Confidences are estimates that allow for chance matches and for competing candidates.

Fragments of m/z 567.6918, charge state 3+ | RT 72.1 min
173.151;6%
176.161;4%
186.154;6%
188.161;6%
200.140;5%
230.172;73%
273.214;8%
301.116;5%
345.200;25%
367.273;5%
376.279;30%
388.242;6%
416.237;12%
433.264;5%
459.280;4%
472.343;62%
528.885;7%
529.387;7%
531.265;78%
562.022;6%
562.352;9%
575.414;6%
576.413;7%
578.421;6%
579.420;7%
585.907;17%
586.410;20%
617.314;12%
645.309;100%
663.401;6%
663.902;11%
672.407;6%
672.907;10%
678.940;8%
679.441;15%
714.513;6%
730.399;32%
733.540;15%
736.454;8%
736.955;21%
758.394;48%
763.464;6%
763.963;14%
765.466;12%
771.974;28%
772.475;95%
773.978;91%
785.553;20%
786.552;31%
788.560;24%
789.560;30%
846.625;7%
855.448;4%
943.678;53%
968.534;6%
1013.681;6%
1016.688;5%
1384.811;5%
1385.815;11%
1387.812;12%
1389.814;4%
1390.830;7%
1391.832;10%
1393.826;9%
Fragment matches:
mz,ion
376.279,y1
733.540,y2
367.273,y2^2
846.625,y3
943.678,y4
472.343,y4^2
528.885,y5^2
585.907,y6^2
678.940,y8^2
345.200,b1
416.237,b2
531.265,b3
645.309,b4
758.394,b5
855.448,b6
968.534,b7
663.401,b8^2
388.242,a2
617.314,a4
730.399,a5
562.022,parent-NH3^3
301.116,int ADN
230.172,cleaved tag
529.387,y5^2 iso1
562.352,parent-NH3^3 iso1
586.410,y6^2 iso1
Candidate: [TMT6plex]-DADNIPIK[TMT6plex]K[TMT6plex]
Confidence: 99%
Molecular formula: C68[13C]12H136N15[15N]3O21 | Precursor error: +5.6 ppm | Share of listed intensity explained: 54% | Backbone bonds with an ion: 8 of 8 | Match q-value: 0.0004 | Protein match: Swt1-like HEPN domain-containing protein (Dhaf_0639, B8FV58) | Organism: Desulfitobacterium hafniense | Neutral mass: 1700.054 Da | Residues whose order the peaks leave open: none

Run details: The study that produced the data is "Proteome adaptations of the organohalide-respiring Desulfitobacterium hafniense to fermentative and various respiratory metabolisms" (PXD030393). The sample was taken from Desulfitobacterium hafniense DCB-2. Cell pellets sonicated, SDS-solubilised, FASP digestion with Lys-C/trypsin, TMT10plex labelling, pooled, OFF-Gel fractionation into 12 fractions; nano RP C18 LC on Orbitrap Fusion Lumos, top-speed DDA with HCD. The digest was prepared with trypsin. Fragmentation was carried out by HCD, with Orbitrap Fusion Lumos as the instrument.